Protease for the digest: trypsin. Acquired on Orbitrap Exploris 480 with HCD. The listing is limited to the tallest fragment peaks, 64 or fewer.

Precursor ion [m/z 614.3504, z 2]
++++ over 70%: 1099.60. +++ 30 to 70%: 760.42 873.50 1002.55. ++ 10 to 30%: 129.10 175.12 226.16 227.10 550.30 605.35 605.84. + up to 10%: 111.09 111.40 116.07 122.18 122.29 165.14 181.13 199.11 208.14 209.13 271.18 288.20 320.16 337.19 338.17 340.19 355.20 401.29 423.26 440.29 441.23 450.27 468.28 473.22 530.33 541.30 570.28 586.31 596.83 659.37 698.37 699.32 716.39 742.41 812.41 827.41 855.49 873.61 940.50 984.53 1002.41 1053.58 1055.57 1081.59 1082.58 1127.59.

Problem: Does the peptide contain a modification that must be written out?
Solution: No, none to report.

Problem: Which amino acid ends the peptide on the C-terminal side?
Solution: R = arginine.

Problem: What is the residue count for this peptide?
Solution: The peptide is 10 residues long.

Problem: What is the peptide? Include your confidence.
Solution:
- KPELTEELIR [very high]

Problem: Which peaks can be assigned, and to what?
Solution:
y1+	175.12
int. PE-CO	199.11
b2-H2O+	208.14
b2-NH3+	209.13
b2+	226.16
int. PE	227.10
y2-NH3+	271.18
y2+	288.20
b3-H2O+	337.19
b3-NH3+	338.17
int. PEL	340.19
b3+	355.20
y3+	401.29
a4+	440.29
int. PELT	441.23
b4-H2O+	450.27
b4+	468.28
int. ELTE	473.22
y4+	530.33
y9-H2O++	541.30
y9++	550.30
int. PELTE	570.28
parent-H2O++	605.35
parent-NH3++	605.84
y5+	659.37
b6+	698.37
int. PELTEE	699.32
y6-H2O+	742.41
y6+	760.42
b7+	827.41
y7-H2O+	855.49
y7+	873.50
b8+	940.50
y8-H2O+	984.53
y8+	1002.55
b9+	1053.58
y9-H2O+	1081.59
y9-NH3+	1082.58
y9+	1099.60

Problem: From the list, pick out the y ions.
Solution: y1, y2, y3, y4, y5, y6, y7, y8 and y9.